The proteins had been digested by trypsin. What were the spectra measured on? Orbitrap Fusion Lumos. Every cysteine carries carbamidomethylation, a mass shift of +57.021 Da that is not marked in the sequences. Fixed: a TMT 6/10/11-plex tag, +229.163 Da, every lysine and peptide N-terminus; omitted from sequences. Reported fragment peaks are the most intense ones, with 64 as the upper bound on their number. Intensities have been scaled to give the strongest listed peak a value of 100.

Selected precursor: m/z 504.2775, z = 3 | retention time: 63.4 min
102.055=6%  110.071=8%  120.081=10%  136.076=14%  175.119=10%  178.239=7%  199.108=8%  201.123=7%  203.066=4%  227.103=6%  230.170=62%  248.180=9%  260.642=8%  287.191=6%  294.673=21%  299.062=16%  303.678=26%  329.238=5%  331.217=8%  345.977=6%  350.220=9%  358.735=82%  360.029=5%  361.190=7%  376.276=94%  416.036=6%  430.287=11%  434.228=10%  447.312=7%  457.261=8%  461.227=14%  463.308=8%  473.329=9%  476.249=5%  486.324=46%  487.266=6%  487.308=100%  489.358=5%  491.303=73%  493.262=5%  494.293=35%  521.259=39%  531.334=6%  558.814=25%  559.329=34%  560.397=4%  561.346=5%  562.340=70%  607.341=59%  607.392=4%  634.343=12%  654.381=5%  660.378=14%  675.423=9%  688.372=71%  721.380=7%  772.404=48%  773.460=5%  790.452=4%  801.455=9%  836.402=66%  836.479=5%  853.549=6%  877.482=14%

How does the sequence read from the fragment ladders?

The uncharged mass of the precursor at m/z 504.2775 (3+) is 1509.811 Da.

y series, C-terminal residue first, counted from water plus a proton (19.018):
y1 376.276: +357.258 = K(+229.16)
y2 491.303: +115.027 = D
y3 562.340: +71.037 = A
y4 675.423: +113.083 = L/I
y5 790.452: +115.029 = D
y6 877.482: +87.030 = S
Remaining mass between the last y ion and MH+: 633.34 = an unread stretch

b ladder (N-terminus first), start = proton (1.007):
b1 287.191: +286.184 = G with the terminal +229.16
b2 434.228: +147.037 = M(+15.99)
b3 521.259: +87.031 = S
b4 634.343: +113.084 = L/I
b5 721.380: +87.037 = S
b6 836.402: +115.022 = D

matched_peptide = GM[Oxidation]SISDLADK; calculated_mass = 1509.811 Da. The steps do not tell L from I, so the letters chosen there are not shown by the ladders.

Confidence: almost certain
Interpreted peaks: 376.28 is y1+, 491.30 is y2+, 562.34 is y3+, 836.40 is b6+, 230.17 is intact tag, 772.40 is b6-CH4SO+, 521.26 is b3+, 877.48 is y6+, 634.34 is b4+, 434.23 is b2+, 675.42 is y4+, 457.26 is b3-CH4SO+, 721.38 is b5+, 287.19 is b1+, 493.26 is a3+, 790.45 is y5+